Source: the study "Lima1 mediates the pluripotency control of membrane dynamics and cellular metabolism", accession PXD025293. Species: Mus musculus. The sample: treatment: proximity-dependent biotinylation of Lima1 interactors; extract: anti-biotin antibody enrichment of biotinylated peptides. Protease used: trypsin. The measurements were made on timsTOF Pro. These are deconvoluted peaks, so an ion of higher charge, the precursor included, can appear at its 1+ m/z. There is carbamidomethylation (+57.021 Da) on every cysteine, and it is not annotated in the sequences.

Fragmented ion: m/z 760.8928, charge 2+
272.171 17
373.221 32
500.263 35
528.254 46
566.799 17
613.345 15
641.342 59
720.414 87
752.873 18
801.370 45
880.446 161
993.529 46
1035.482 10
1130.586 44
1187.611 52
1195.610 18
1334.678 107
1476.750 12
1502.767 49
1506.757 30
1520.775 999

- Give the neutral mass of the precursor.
  A neutral mass of 1519.771 Da follows from (m/z − 1.00728) × 2.

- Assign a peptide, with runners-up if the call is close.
  SVFGHICPHLTPR
Reliability: 99%
Not ruled out: nothing close

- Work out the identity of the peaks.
  y_2 = 272.171; y_3 = 373.221; a_5 = 500.263; b_5 = 528.254; a_6 = 613.345; b_6 = 641.342; y_6 = 720.414; b_7 = 801.370; y_7 = 880.446; y_8 = 993.529; b_9 = 1035.482; y_9 = 1130.586; y_10 = 1187.611; y_11 = 1334.678; precursor = 1520.775

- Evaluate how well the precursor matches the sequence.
  Theory gives m/z 760.8932; the error is then -0.5 ppm.

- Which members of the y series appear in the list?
  y2, y3, y6, y7, y8, y9, y10 and y11.

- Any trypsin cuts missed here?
  No site was missed.